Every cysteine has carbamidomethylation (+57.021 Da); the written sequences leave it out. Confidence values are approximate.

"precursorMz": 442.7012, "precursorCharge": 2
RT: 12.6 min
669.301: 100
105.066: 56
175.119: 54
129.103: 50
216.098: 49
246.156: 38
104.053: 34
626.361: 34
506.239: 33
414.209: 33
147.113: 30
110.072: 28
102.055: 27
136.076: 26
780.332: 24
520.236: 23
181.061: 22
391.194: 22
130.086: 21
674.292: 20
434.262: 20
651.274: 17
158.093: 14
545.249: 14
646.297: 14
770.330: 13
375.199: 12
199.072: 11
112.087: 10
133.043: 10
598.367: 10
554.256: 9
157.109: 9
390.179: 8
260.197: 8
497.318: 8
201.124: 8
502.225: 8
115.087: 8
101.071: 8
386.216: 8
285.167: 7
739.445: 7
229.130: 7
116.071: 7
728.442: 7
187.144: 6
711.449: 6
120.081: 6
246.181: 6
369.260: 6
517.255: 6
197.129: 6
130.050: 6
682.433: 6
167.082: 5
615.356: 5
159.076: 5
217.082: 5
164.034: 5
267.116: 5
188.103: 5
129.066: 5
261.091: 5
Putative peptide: SQYMEAR - 99%
Formula: C36H57N11O13S | Monoisotopic mass: 883.3858 Da | Intensity explained: 43% | Backbone bonds with an ion: 5 of 6 | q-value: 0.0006 | Protein match: ZP domain-containing protein-like (LOC116286477, A0A6P8H8V9) | Neutral mass: 883.388 Da | Peptide ends: one end was not made by the enzyme | Order taken from the database: S1-Q2
Ions assigned:
  101.071 immonium Q
  102.055 immonium E
  104.053 immonium M
  112.087 immonium R-NH3
  136.076 immonium Y
  157.109 y1-H2O
  158.093 y1-NH3
  175.119 y1
  188.103 a2
  199.072 b2-NH3
  216.098 b2
  229.130 y2-NH3
  246.156 y2
  375.199 y3
  390.179 y6-H2O++
  506.239 y4
  669.301 y5
  780.332 y6-NH3

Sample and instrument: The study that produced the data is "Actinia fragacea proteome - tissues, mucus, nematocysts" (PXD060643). The sample was prepared from Actinia fragacea. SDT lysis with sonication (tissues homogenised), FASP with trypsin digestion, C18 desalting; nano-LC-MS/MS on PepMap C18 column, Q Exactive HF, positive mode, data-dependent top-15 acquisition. The sample: extract: SDT buffer protein extract, trypsin digest. Digestion was done with trypsin. The peptide ions were fragmented by HCD; the mass spectrometer was Q Exactive HF.